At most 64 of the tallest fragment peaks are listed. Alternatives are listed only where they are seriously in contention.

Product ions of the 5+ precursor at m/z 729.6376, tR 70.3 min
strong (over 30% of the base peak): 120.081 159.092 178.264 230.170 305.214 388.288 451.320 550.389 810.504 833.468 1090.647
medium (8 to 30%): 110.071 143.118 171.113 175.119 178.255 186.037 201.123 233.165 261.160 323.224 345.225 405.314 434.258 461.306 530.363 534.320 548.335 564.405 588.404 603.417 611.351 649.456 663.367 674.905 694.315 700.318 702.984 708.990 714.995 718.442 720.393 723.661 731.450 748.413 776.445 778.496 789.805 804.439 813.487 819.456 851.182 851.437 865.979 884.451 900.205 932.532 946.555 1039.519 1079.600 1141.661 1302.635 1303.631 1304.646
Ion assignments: 120.081 Imm-F, 143.118 a2, 171.113 b2, 305.214 cleaved tag, 451.320 y1, 550.389 y2, 603.417 b3, 649.456 y3, 663.367 internal-K[TMTpro]DD, 718.442 b4, 748.413 internal-AK[TMTpro]ED, 776.445 internal-LK[TMTpro]DD, 778.496 y4, 789.805 y13+++, 810.504 y9++, 813.487 y14+++, 833.468 b5, 851.182 y15+++, 900.205 y16+++, 932.532 y11++, 946.555 b6, 1090.647 y7
Peptide call: GLK[TMTpro]DDLFLAAK[TMTpro]EDPK[TMTpro]PSQEVVK[TMTpro] (99%)
Calculated mass: 3643.1343 Da; Mass error: +4.8 ppm; Matched intensity: 45%; Bond coverage: 15 of 21; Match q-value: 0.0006; Protein: Histone-lysine N-methyltransferase Smyd1 (Smyd1, P97443); Location: 282-303; Taxon: Mus musculus

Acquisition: organism=Mus musculus. The proteins had been digested by trypsin. Acquired on Orbitrap Fusion Lumos with HCD.